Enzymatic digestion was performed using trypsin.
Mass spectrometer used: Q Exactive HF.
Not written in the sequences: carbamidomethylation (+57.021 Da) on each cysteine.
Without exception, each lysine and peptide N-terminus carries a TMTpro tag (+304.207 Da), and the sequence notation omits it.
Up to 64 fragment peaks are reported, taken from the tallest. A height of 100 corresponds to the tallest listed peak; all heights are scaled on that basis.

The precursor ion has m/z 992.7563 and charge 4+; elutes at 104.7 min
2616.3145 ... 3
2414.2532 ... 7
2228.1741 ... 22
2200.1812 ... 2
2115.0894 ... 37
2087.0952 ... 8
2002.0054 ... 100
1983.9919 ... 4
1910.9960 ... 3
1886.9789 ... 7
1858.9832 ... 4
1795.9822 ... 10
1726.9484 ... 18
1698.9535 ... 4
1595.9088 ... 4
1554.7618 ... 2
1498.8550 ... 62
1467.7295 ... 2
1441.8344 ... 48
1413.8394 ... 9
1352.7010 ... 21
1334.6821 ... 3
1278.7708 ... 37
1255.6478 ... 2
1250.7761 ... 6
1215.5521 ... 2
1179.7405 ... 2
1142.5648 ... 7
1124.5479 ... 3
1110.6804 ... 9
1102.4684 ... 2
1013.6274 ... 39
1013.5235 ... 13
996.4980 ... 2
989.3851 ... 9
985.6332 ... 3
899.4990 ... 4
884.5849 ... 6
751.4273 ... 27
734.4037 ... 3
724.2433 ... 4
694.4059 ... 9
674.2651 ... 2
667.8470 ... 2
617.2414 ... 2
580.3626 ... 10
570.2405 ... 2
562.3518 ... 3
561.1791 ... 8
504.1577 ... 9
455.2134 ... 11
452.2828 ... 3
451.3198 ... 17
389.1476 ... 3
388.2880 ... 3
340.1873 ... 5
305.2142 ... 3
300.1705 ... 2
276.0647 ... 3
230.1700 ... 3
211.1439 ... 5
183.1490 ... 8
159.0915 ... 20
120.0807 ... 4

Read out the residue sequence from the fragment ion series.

Converting the precursor at m/z 992.7563 (4+) to neutral mass gives 3966.996 Da.

y ladder, starting at 19.018 for water plus a proton, read from the C-terminus:
y1 451.3198: +432.3020 = K(+304.21)
y2 580.3626: +129.0428 = E
y3 694.4059: +114.0433 = N
y4 751.4273: +57.0214 = G
y6 1013.5235: +262.0962 = a gap consistent with D + F, or M + M
y7 1142.5648: +129.0413 = E
y8 1255.6478: +113.0830 = L/I
y9 1352.7010: +97.0532 = P
y10 1467.7295: +115.0285 = D
y11 1554.7618: +87.0323 = S
Whole peptide (MH+) minus the last y ion: 2413.24 = an unresolved gap

We read the b series from the N-terminus, starting from a proton (1.007):
b1 452.2828: +451.2755 = F with the terminal +304.21
b2 884.5849: +432.3021 = K(+304.21)
b3 1013.6274: +129.0425 = E
b4 1110.6804: +97.0530 = P
b6 1278.7708: +168.0904 = a gap consistent with A + P
b7 1441.8344: +163.0636 = Y
b8 1498.8550: +57.0206 = G
b9 1595.9088: +97.0538 = P
b10 1726.9484: +131.0396 = M
b11 1886.9789: +160.0305 = C(+57.02)
b12 2002.0054: +115.0265 = D
b13 2115.0894: +113.0840 = L/I
b14 2228.1741: +113.0847 = L/I
b15 2414.2532: +186.0791 = W
b17 2616.3145: +202.0613 = a gap consistent with A + M, or D + S

Together the steps give FKEP<168.0904>YGPMCDLLWSDPLE<262.0962>GNEK, with each open stretch written as its mass. I and L are not distinguished.

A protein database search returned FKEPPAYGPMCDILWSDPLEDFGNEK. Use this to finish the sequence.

168.0904 = PA (calculated 168.090)
262.0962 = DF (calculated 262.095)
Calculated mass 3966.999 Da; observed 3966.996 Da.

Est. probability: 99%
Fragment assignments:
120.08 Imm-F
159.09 Imm-W
183.15 internal PL-CO
211.14 internal PL
276.06 internal CD
300.17 internal LW
305.21 intact tag
340.19 internal PLE
389.15 internal CDI
451.32 y1
452.28 b1
455.21 internal DPLE
504.16 internal PMCD
562.35 y2-H2O
580.36 y2
617.24 internal PMCDI
667.85 y9-H2O^2+
694.41 y3
734.40 y4-NH3
751.43 y4
884.58 b2
985.63 a3
996.50 y6-NH3
1013.52 y6
1013.63 b3
1110.68 b4
1124.55 y7-H2O
1142.56 y7
1250.78 a6
1255.65 y8
1278.77 b6
1334.68 y9-H2O
1352.70 y9
1413.84 a7
1441.83 b7
1467.73 y10
1498.86 b8
1554.76 y11
1595.91 b9
1698.95 a10
1726.95 b10
1858.98 a11
1886.98 b11
1983.99 b12-H2O
2002.01 b12
2087.10 a13
2115.09 b13
2200.18 a14
2228.17 b14
2414.25 b15
2616.31 b17